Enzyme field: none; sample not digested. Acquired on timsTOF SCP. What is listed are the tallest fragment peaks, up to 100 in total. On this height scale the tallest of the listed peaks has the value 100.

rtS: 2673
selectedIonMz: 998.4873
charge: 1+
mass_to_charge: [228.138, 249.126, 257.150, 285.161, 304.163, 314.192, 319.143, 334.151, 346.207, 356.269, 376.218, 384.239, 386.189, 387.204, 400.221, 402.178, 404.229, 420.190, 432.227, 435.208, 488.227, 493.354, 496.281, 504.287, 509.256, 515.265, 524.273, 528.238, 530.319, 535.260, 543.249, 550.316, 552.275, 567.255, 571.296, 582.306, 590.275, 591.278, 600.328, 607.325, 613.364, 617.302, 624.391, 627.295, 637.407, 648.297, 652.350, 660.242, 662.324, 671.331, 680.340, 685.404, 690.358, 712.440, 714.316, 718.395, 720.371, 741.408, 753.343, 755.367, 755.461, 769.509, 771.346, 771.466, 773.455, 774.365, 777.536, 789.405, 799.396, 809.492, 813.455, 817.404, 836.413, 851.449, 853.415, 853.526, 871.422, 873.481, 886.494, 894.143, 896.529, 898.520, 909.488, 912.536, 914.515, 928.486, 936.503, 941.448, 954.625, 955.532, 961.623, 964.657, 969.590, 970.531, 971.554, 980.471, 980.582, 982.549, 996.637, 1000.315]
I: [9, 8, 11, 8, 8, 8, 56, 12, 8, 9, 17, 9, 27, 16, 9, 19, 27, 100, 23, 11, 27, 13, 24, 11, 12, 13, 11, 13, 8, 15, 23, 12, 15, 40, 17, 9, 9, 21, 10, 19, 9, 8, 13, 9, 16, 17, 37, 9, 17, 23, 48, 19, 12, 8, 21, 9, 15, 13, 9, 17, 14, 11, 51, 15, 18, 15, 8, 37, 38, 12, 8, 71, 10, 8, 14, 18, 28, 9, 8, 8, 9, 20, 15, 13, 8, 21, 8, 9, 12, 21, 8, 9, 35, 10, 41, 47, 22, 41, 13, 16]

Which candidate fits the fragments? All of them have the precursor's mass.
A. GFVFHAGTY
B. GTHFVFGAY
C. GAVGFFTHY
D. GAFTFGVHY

C (GAVGFFTHY). Compare the matched b and y ions: 3 for A, 2 for B, 11 for C and 4 for D.

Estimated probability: 99%
Peak assignments:
  228.14 b3
  285.16 b4
  304.16 VGF internal
  319.14 y2
  386.19 FTH internal
  402.18 y3-18
  404.23 a5
  420.19 y3
  432.23 b5
  567.26 y4
  652.35 a7
  662.32 b7-18
  680.34 b7
  714.32 y5
  753.34 y6-18
  771.35 y6
  789.41 a8
  799.40 b8-18
  817.40 b8
  941.45 y8
  980.47 precursor-18